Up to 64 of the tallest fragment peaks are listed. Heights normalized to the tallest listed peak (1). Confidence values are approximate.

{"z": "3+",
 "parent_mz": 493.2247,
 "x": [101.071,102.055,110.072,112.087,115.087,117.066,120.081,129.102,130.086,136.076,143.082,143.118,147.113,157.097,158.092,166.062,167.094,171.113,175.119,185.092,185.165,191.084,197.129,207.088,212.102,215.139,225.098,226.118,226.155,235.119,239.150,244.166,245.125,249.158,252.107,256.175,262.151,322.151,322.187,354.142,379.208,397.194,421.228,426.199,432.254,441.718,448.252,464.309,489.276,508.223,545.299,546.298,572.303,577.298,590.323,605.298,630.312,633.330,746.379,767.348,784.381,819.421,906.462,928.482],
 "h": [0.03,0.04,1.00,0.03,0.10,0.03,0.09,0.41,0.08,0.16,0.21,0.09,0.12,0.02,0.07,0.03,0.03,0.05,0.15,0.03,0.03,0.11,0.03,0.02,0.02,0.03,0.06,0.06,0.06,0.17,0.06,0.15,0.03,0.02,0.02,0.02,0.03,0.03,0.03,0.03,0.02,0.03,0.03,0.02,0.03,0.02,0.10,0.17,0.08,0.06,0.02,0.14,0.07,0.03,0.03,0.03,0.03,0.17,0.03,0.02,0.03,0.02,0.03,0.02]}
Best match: SMSEHSSVSGGGLSR (confidence 90%)
Mods: none; Chemical formula: C57H96N20O24S; Theoretical neutral mass: 1476.6627 Da; Explained intensity: 39%; Bond coverage: 8 of 14; Protein match: Protein YOP1 (NCU05521, V5ILG0); Protein positions: 309-323; Organism: Neurospora crassa; Measured neutral mass: 1476.652 Da
Ions assigned: 110.072 [Imm-H], 633.330 [y7], 175.119 [y1], 546.298 [y6], 191.084 [a2], 489.276 [y5], 158.092 [y1-NH3], 102.055 [Imm-E], 906.462 [y10], 432.254 [y4], 112.087 [Imm-R-NH3], 262.151 [y2], 354.142 [internal-SEH], 245.125 [y2-NH3], 819.421 [y9]

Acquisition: Sampled organism(s): Neurospora crassa. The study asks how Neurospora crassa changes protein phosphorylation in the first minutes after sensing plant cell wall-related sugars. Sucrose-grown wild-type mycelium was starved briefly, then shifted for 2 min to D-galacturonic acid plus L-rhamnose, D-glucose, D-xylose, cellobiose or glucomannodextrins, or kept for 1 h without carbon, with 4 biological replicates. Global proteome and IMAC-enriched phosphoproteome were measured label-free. Sample details: strain: FGSC 2489; genotype: wild type; medium: Vogel's salts, pre-grown on 2% sucrose; treatment: glucomannodextrins; dose: 2 mM; time: 2 minute. For digestion, trypsin was used. Run on Q Exactive.